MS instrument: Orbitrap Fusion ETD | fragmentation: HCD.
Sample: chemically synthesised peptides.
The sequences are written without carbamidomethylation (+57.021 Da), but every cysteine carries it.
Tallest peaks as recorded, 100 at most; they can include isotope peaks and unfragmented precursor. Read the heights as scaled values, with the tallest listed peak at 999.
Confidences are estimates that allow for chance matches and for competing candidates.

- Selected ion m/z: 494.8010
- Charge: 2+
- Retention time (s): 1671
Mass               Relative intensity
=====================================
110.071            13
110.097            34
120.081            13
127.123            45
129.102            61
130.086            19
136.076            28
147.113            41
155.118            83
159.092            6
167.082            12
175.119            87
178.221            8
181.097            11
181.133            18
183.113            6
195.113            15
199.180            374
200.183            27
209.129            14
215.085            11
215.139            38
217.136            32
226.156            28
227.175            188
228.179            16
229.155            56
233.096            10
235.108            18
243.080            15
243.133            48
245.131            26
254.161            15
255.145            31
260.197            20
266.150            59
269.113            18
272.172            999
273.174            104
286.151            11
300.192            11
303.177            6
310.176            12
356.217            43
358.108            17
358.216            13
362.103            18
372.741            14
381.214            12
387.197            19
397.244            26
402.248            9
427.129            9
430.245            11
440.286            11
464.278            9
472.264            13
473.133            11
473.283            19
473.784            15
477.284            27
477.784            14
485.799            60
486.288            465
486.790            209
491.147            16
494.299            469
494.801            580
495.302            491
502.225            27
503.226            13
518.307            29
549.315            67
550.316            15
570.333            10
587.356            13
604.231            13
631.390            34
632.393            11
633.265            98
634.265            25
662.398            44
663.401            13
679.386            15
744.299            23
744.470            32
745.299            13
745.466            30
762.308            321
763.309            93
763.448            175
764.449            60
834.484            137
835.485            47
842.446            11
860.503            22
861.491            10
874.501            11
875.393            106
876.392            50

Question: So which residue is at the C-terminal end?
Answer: Arginine, symbol R.

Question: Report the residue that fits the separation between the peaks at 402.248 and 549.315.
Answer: The peaks are 147.067 apart, matching phenylalanine (F) with residue mass 147.068.

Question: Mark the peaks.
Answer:
y1 +R	175.119
y2 +Q	303.177
y3 +V	402.248
y4 +F	549.315
y5 +I	662.398
y6 +T	763.448
y7 +A	834.484
b1 +(+26.02)-K	155.118
b2 +A	226.156
b4 +TI	440.286
b5 +F	587.356
y2-NH3	286.151
b2-NH3	209.129
b3-NH3	310.176
b5-NH3	570.333
a1	127.123
p-H2O(2+)	485.799
p-NH3(2+)	486.288
p(2+)	494.801
imm. F	120.081
p-NH3(2+) 13C	486.790
p(2+) 13C	495.302
y4 13C	550.316
y5 13C	663.401
y6 13C	764.449
y7 13C	835.485

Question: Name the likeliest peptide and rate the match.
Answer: (+26.02)-KATIFVQR
Assignment confidence: 0.85
Alternatives: anything else, probability 0.15

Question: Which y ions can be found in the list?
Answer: y1, y2, y3, y4, y5, y6 and y7.

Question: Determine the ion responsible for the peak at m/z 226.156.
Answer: mz=226.156; ion=b2; description=the first 2 residues (KA), charge 1+

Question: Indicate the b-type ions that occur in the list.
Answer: b1, b2, b4 and b5.